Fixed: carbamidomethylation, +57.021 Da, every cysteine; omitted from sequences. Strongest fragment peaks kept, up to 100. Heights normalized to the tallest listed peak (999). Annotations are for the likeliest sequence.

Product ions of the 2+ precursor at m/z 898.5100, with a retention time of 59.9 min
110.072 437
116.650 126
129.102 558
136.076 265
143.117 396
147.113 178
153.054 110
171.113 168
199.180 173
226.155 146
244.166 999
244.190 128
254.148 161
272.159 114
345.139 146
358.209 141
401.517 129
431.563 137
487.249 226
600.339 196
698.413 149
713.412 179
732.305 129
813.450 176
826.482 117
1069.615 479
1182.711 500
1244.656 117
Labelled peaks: 147.113 [y1] | 244.166 [y2] | 358.209 [y3] | 487.249 [y4] | 600.339 [y5] | 713.412 [y6] | 1069.615 [y9] | 1182.711 [y10] | 698.413 [y12++] | 813.450 [y14++] | 171.113 [b2] | 272.159 [b3] | 129.102 [y1-H2O] | 226.155 [y2-H2O] | 254.148 [b3-H2O] | 143.117 [a2] | 345.139 [internal TEN]
Proposed sequence: GITENVLDKILIENPK
Posterior probability: 0.99
Mods: none
Molecular formula: C80H138N20O26
Mass error: -2.0 ppm
Explained intensity: 72%
Backbone bonds with an ion: 11 of 15
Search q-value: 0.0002
Source protein: N-acetyltaurine hydrolase (PTER, Q96BW5)
Location: 328-343
Protein's organism: Homo sapiens
Observed mass: 1795.005 Da

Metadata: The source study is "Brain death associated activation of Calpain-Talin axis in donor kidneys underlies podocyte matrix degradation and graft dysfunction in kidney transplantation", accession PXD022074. The sample was taken from Homo sapiens. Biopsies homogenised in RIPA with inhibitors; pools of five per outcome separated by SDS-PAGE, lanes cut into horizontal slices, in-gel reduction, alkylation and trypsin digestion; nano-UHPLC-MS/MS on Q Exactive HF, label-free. Experimental condition: run type: fraction series; material: kidney cortex biopsy, pooled; fraction: gel slice 16. Cleavage enzyme: trypsin. Spectra were acquired on Q Exactive HF.